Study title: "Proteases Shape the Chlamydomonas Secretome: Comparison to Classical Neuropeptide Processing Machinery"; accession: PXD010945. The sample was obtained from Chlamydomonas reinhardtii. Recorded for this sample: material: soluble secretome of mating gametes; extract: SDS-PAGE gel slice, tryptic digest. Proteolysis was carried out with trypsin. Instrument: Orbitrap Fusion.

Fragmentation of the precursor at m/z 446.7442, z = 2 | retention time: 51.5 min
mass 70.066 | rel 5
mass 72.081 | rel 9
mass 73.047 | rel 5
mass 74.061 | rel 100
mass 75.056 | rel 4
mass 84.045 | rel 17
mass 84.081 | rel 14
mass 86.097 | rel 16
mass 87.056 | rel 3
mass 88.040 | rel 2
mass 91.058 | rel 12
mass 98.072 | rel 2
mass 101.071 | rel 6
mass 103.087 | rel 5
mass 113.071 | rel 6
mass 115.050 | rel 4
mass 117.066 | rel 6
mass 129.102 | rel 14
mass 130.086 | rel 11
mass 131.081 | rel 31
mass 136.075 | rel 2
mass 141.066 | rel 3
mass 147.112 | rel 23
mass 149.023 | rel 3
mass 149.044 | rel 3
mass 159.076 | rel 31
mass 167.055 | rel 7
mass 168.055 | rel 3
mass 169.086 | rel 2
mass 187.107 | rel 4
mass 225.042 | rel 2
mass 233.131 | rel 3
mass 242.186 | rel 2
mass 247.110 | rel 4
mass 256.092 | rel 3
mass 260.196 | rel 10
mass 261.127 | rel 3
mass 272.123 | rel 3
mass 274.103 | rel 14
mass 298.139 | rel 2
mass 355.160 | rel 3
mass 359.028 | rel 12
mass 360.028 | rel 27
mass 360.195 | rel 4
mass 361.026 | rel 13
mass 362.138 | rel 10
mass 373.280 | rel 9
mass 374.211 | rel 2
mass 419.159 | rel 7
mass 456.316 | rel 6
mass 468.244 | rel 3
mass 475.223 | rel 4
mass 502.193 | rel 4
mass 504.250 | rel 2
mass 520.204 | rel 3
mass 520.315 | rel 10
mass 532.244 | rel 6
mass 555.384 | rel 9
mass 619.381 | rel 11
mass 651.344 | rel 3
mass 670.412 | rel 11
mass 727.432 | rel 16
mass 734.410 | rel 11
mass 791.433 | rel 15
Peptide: TGDVM[Oxidation]ILK
Chance of being right: 99%
Matched intensity: 72%; Bonds covered: 7 of 7; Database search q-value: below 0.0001; Neutral mass: 891.474 Da
Fragment ions: [(72.08, "Imm-V"), (74.06, "a1"), (84.08, "Imm-K-17"), (86.10, "Imm-L/I"), (88.04, "Imm-D"), (129.10, "y1-18"), (130.09, "y1-17"), (131.08, "a2"), (141.07, "b2-18"), (147.11, "y1"), (159.08, "b2"), (233.13, "internal M[Oxidation]I-28"), (242.19, "y2-18"), (247.11, "internal VM[Oxidation]"), (256.09, "b3-18"), (260.20, "y2"), (261.13, "internal M[Oxidation]I"), (272.12, "internal GDV"), (274.10, "b3"), (355.16, "b4-18"), (360.20, "internal VM[Oxidation]I"), (362.14, "internal DVM[Oxidation]"), (373.28, "y3"), (374.21, "internal M[Oxidation]IL"), (419.16, "internal GDVM[Oxidation]"), (456.32, "y4-64"), (475.22, "internal DVM[Oxidation]I"), (502.19, "b5-18"), (520.20, "b5"), (520.32, "y4"), (555.38, "y5-64"), (619.38, "y5"), (670.41, "y6-64"), (727.43, "y7-64"), (734.41, "y6"), (791.43, "y7")]